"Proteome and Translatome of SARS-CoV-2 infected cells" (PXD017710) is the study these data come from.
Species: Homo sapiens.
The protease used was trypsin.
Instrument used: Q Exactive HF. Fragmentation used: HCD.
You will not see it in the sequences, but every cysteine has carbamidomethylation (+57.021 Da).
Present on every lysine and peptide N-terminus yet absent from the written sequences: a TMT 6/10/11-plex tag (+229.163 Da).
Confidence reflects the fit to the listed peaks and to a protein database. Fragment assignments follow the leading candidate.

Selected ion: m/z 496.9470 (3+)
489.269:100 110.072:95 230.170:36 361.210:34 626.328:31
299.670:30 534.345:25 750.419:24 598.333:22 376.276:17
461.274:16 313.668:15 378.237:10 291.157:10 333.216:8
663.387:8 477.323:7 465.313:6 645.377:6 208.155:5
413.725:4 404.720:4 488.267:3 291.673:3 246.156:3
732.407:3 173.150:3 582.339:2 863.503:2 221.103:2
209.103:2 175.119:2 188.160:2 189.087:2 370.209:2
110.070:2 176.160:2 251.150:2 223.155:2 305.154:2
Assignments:
mz,ion
110.07,Imm-H
223.16,internal-HL-CO
230.17,tag ion
251.15,internal-HL
305.15,b3-NH3++
313.67,b3++
333.22,a1
361.21,b1
370.21,b4++
376.28,y1
404.72,b5-H2O++
413.73,b5++
461.27,a2
477.32,y2
489.27,b2
534.35,y3
598.33,a3
626.33,b3
645.38,y4-H2O
663.39,y4
732.41,y5-H2O
750.42,y5
863.50,y6
Peptide call: MQHLSEGTK
Confidence: 0.99
Modifications: only the fixed ones; Formula: C58[13C]8H111N15[15N]2O19S; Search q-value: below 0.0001; Protein match: Acyl-CoA-binding domain-containing protein 5 (ACBD5, Q5T8D3); Organism: Homo sapiens; Stretches of unproven order: none